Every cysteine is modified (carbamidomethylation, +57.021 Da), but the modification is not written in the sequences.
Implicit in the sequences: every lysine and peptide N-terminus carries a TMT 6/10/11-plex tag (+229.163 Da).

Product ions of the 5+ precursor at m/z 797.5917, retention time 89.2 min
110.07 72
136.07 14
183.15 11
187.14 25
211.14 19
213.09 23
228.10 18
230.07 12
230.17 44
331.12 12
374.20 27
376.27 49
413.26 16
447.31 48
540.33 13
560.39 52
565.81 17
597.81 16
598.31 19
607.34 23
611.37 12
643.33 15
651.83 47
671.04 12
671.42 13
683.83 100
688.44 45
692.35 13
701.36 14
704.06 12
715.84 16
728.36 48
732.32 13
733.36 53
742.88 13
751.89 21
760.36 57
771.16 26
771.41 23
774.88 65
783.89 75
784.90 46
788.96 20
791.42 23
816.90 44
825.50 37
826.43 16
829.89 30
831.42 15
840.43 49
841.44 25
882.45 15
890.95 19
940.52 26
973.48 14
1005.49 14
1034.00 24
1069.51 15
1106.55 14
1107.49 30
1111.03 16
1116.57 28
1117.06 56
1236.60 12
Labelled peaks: 376.27 = y1 +K; 447.31 = y2 +A; 560.39 = y3 +I; 688.44 = y4 +Q; 825.50 = y5 +H; 413.26 = y5(2+); 940.52 = y6 +D; 643.33 = y9(2+) +MDV; 760.36 = y11(2+) +SM[+15.9949]; 816.90 = y12(2+) +L; 597.81 = b6(2+); 683.83 = b8(2+) +GD; 733.36 = b9(2+) +V; 783.89 = b10(2+) +T; 840.43 = b11(2+) +I; 890.95 = b12(2+) +T; 1005.49 = b14(2+) +ND; 1034.00 = b15(2+) +G; 1069.51 = b16(2+) +A; 671.42 = y4-NH3; 728.36 = y11-CH4SO(2+); 784.90 = y12-CH4SO(2+); 774.88 = b10-H2O(2+); 831.42 = b11-H2O(2+); 1111.03 = b17-H2O(2+); 230.07 = internal ND; 331.12 = internal TND; 110.07 = Imm-H; 230.17 = cleaved tag; 598.31 = b6(2+) isotope
Candidate peptides:
1) M[+15.9949]MVDKDGDVTITNDGATILSM[+15.9949]MDVDHQIAK - uncertain
2) MM[+15.9949]VDKDGDVTITNDGATILSM[+15.9949]MDVDHQIAK - outside chance
3) M[+15.9949]MVDKDGDVTITNDGATILSMM[+15.9949]DVDHQIAK - outside chance
These differ only in where the modification sits.
From protein: T-complex protein 1 subunit epsilon (Cct5, P80316); Residues: 60-89; Observed mass: 3982.922 Da

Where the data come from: The specimen is from Mus musculus. Experimental condition: run type: fraction series; material: striatum; mixed conditions: vehicle + L-dopa and sitagliptin + L-dopa; fraction: fraction 05. Protease used: trypsin. MS2 spectra: HCD, acquired on Orbitrap Exploris 240.